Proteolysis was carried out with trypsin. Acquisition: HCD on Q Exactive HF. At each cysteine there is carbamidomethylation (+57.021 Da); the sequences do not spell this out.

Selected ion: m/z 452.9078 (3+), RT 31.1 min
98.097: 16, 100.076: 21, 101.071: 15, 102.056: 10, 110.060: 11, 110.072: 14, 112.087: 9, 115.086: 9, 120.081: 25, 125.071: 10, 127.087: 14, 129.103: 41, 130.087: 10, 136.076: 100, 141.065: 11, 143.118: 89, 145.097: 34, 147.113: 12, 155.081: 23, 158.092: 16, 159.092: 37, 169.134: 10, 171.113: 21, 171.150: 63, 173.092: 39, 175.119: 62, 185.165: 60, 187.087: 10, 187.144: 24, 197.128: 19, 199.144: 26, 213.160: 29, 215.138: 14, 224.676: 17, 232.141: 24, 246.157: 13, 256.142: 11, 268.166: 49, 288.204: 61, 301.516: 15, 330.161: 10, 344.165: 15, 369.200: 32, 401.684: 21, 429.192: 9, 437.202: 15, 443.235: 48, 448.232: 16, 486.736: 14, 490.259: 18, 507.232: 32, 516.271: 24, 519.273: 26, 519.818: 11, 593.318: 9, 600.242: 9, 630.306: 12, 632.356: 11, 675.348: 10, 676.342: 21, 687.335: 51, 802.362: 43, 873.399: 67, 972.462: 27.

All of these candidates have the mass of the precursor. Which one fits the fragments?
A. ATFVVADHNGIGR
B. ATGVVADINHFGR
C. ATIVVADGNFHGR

The answer is C.

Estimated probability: 0.99
Assignments: 110.072 [Imm-H], 112.087 [Imm-R-17], 120.081 [Imm-F], 145.097 [a2], 155.081 [b2-18], 158.092 [y1-17], 173.092 [b2], 175.119 [y1], 232.141 [y2], 268.166 [b3-18], 344.165 [y6(2+)], 369.200 [y3], 401.684 [y7(2+)], 437.202 [y8(2+)], 486.736 [y9(2+)], 516.271 [y4], 630.306 [y5], 687.335 [y6], 802.362 [y7], 873.399 [y8], 972.462 [y9]